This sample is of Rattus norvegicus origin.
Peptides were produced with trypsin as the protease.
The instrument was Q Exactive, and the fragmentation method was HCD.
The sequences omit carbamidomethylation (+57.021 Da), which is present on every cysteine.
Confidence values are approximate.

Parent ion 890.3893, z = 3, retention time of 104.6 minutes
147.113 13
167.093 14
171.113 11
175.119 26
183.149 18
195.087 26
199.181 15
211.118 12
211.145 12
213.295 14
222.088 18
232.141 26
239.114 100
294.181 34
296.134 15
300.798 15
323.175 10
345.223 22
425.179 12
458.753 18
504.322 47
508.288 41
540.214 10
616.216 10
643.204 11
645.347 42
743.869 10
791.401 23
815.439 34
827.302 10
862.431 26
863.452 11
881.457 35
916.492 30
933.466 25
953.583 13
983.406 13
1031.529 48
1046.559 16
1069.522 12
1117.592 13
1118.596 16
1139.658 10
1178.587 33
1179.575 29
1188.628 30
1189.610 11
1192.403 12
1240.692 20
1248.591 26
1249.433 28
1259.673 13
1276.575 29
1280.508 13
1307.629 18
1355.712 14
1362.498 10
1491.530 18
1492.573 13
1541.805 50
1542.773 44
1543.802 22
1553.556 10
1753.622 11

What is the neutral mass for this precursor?
2668.146 Da, the result of (m/z minus 1.00728) times 3.

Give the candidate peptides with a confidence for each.
AGGCCHTFGEN[Deamidated]GLEFDTGIHYIGR
Estimated confidence: highly likely, 90%

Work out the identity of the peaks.
175.119: y1, 232.141: y2, 323.175: y5++, 345.223: y3, 458.753: y8++, 508.288: y4, 616.216: b12-H2O++, 643.204: b6, 645.347: y5, 815.439: y7, 916.492: y8, 1031.529: y9, 1178.587: y10, 1192.403: b11, 1249.433: b12, 1307.629: y11, 1362.498: b13, 1491.530: b14, 1753.622: b16